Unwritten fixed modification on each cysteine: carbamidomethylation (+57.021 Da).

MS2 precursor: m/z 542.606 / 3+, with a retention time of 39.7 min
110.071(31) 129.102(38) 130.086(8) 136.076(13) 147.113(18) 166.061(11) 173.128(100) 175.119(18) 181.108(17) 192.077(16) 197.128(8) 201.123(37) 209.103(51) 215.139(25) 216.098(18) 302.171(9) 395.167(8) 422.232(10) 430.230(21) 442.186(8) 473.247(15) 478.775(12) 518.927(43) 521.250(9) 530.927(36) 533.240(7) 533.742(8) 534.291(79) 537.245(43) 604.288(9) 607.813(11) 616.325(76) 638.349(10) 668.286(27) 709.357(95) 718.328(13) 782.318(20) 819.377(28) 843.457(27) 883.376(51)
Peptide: AHGEPPETYEIARR
Match confidence: 90%
Modifications: none
Molecular formula: C70H108N22O23
Intensity explained: 33%
Source protein: 4-hydroxy-3-methylbut-2-enyl diphosphate reductase (ispH, A0A6N2R7W0)
Position in protein: 74-87
Observed mass: 1624.796 Da
Residues the ladder does not order: G3-E4, P5-R13
What each peak is: y12^2 (709.357), y10^2 (616.325), b2 (209.103), y13^3 (518.927), immonium H (110.071), y1 (175.119), a2 (181.108), immonium Y (136.076), y10-NH3^2 (607.813), b4 (395.167)
Probable co-eluting peptide: SITNMGGTM(+15.99)R, 2+, precursor 542.25. Ions: b2 (201.123), b3 (302.171), y5 (537.245), y6 (668.286), y8 (883.376)

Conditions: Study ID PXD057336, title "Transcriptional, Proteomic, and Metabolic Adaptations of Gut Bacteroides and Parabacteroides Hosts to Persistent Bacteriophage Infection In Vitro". Protein cleavage by trypsin. Acquisition: HCD on Orbitrap Exploris 480.